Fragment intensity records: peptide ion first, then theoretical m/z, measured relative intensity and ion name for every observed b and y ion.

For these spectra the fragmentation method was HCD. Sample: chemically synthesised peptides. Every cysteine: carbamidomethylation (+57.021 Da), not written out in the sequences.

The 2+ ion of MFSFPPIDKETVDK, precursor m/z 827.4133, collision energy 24
147.113, 8 (y1)
262.140, 8 (y2)
279.116, 24 (b2)
366.148, 21 (b3)
462.256, 3 (y4)
513.217, 3 (b4)
571.309, 75 (y10^2)
644.843, 17 (y11^2)
688.359, 13 (y12^2)
719.393, 7 (y6)
761.893, 13 (y13^2)
935.433, 2 (b8)
1044.557, 22 (y9)
1141.610, 100 (y10)
1288.678, 3 (y11)
1375.710, 9 (y12)
1507.714, 7 (b13)

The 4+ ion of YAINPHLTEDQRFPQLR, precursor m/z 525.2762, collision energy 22
235.108, 52 (b2)
348.677, 3 (b6^2)
472.775, 68 (y7^2)
513.939, 10 (y12^3)
546.290, 35 (y13^3)
577.777, 13 (b10^2)
584.304, 19 (y14^3)
621.999, 100 (y15^3)
645.333, 6 (y10^2)
645.678, 55 (y16^3)
701.875, 10 (y11^2)
818.931, 6 (y13^2)

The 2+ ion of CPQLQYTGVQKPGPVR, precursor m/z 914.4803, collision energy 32
175.119, 23 (y1)
386.149, 84 (b3)
499.233, 41 (b4)
525.314, 100 (y5)
627.292, 25 (b5)
781.468, 33 (y7)
834.465, 37 (y15^2)
937.558, 46 (y9)
1038.605, 73 (y10)
1201.669, 80 (y11)
1329.727, 79 (y12)
1442.811, 30 (y13)

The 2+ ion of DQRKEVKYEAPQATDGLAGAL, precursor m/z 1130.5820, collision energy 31
331.198, 7 (y4)
400.194, 12 (b3)
501.303, 7 (y6)
528.289, 8 (b4)
624.323, 7 (b10^2)
657.331, 26 (b5)
717.378, 8 (y8)
736.878, 8 (b12^2)
756.400, 22 (b6)
772.397, 13 (b13^2)
822.921, 30 (b14^2)
880.434, 99 (b15^2)
884.495, 42 (b7)
908.945, 38 (b16^2)
965.487, 95 (b17^2)
1001.005, 100 (b18^2)
1013.526, 60 (y11)
1029.516, 44 (b19^2)
1047.558, 25 (b8)
1065.035, 99 (b20^2)
1073.069, 83 (y20^2)
1084.563, 15 (y12)
1176.601, 45 (b9)
1247.638, 63 (b10)
1472.749, 7 (b12)

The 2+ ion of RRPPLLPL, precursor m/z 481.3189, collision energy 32
132.102, 2 (y1)
229.155, 100 (y2)
254.161, 5 (b4^2)
310.703, 20 (b5^2)
313.210, 9 (b2)
342.239, 6 (y3)
367.245, 43 (b6^2)
415.772, 12 (b7^2)
507.315, 2 (b4)
620.399, 8 (b5)
649.428, 17 (y6)
733.483, 18 (b6)

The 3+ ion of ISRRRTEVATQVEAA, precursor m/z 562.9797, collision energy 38
161.092, 27 (y2)
201.123, 2 (b2)
290.135, 1 (y3)
335.217, 1 (b5^2)
357.224, 2 (b3)
450.262, 2 (b7^2)
499.796, 2 (b8^2)
513.326, 1 (b4)
535.315, 5 (b9^2)
585.839, 10 (b10^2)
649.868, 100 (b11^2)
699.402, 25 (b12^2)
763.924, 27 (b13^2)
799.442, 2 (b14^2)